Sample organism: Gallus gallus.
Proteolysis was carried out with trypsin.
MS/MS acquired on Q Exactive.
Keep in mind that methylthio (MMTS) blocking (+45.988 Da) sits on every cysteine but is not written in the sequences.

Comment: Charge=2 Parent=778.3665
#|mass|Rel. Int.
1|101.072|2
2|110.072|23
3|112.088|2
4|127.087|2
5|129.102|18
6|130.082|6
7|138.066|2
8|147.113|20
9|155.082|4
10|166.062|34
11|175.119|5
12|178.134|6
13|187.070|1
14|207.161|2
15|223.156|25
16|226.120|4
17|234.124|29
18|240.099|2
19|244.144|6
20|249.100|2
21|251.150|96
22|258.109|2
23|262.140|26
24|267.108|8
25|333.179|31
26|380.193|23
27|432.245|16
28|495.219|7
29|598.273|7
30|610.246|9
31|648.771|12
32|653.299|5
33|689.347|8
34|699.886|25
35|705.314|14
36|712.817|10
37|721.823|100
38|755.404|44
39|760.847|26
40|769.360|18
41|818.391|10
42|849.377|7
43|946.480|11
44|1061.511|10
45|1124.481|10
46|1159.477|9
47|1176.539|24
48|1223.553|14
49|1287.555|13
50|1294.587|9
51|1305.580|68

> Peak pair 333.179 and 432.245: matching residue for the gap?
The residue matching the gap of 99.066 is valine (V), residue mass 99.068.

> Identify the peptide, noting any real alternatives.
1) LHEDDKEQEVADK (99%)

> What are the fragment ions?
147.113: y1 +K, 262.140: y2 +D, 333.179: y3 +A, 432.245: y4 +V, 689.347: y6 +QE, 818.391: y7 +E, 946.480: y8 +K, 1061.511: y9 +D, 1176.539: y10 +D, 1305.580: y11 +E, 653.299: y11 2+, 721.823: y12 2+ +H, 251.150: b2 +LH, 380.193: b3 +E, 495.219: b4 +D, 610.246: b5 +D, 1124.481: b9, 1223.553: b10 +V, 1294.587: b11 +A, 705.314: b12 2+ +D, 129.102: y1-H2O, 712.817: y12-H2O 2+, 849.377: b7-H2O, 223.156: a2, 769.360: p-H2O 2+, 187.070: internal AD, 240.099: internal EQ-H2O, 249.100: internal HE-H2O, 258.109: internal EQ, 267.108: internal HE, 101.072: Q immonium, 110.072: H immonium

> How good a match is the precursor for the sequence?
By calculation the m/z is 778.3654, which means an error of +1.5 ppm.

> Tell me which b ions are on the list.
b2, b3, b4, b5, b9, b10, b11 and b12.

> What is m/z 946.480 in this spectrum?
The peak at m/z 946.480 is y8: the last 8 residues (KEQEVADK), charge 1+.